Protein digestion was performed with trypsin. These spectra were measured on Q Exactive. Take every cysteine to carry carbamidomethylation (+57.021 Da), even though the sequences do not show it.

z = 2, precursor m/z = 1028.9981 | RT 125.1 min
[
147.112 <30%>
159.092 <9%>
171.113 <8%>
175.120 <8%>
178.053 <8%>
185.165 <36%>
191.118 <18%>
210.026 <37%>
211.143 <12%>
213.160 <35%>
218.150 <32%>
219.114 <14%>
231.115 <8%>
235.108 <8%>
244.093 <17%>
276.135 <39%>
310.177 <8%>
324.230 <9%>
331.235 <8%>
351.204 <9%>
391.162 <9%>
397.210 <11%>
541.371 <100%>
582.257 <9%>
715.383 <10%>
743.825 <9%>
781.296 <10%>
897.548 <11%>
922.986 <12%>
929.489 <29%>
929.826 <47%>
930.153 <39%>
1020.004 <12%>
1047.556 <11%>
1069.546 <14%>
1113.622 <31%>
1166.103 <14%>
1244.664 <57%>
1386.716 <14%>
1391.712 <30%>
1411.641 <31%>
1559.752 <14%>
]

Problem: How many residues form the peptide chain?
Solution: Length: 18 residues.

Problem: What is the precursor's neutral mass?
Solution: (m/z − 1.00728) × 2 = 2055.982 Da.

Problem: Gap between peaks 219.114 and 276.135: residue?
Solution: The observed gap, 57.021, agrees with the residue mass of glycine (G), 57.021.

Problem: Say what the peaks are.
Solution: 147.112: y1 | 218.150: y2 | 331.235: y3 | 541.371: y5 | 897.548: y8 | 1113.622: y10 | 1244.664: y11 | 1391.712: y12 | 219.114: b2 | 276.135: b3 | 191.118: a2 | 1020.004: precursor-H2O(2+) | 211.143: LP internal | 244.093: DQ internal | 324.230: LPL internal | 391.162: FDQ internal

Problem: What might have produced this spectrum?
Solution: AFGFDQFMSEENLPLLAK
Reliability: strong
Competing matches: nothing close

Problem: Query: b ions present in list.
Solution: b2 and b3.

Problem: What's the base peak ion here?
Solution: The annotation at m/z 541.371 is y5, which stands for the last 5 residues (PLLAK), charge 1+.

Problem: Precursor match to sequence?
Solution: The calculated m/z equals 1029.0061; accordingly, the error equals -7.7 ppm.